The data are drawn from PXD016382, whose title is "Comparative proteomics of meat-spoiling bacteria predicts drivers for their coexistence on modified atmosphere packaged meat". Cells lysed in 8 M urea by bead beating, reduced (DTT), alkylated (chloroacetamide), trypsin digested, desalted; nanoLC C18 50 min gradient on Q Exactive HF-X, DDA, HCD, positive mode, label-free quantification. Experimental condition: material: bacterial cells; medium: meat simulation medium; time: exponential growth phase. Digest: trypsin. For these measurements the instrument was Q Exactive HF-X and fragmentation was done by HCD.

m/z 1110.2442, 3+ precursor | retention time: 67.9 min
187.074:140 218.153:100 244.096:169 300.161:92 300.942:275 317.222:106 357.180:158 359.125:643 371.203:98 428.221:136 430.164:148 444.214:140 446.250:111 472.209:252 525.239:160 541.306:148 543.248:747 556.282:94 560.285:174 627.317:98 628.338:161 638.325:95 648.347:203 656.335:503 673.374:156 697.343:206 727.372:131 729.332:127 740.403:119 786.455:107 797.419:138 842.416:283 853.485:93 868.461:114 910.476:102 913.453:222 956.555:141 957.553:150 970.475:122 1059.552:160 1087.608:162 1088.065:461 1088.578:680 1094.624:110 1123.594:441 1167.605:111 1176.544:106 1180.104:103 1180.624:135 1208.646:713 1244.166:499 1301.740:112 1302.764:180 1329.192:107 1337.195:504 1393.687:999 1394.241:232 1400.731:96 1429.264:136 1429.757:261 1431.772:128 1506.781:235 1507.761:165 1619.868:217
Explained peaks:
ion	m/z
y2	218.153
y3	317.222
y6	648.347
y12	1393.687
y12²⁺	697.343
y13	1506.781
y14	1619.868
y19²⁺	1059.552
y20²⁺	1088.065
y21²⁺	1123.594
y23²⁺	1208.646
y24²⁺	1244.166
y25²⁺	1337.195
y27²⁺	1429.264
b2	187.074
b3	244.096
b4	359.125
b5	472.209
b6	543.248
b7	656.335
b8	842.416
b9	913.453
b10	970.475
b6-H2O	525.239
b7-H2O	638.325
a5	444.214
a7	628.338
internal DIA	300.161
internal AGDI	357.180
y27²⁺+i	1429.757
Best candidate: DAGDIALWAGIAGGAEQIIIPEKEFDMAEVAK
Conf.: 0.99
Modifications: none; Chemical formula: C149H234N36O48S; Theoretical neutral mass: 3327.6697 Da; From protein: ATP-dependent 6-phosphofructokinase (pfkA, A0AAW9JY02); Taxon: Carnobacterium maltaromaticum; Residues whose order the peaks leave open: D1-A2, G14-I18, P21-D26, M27-E29, A31-K32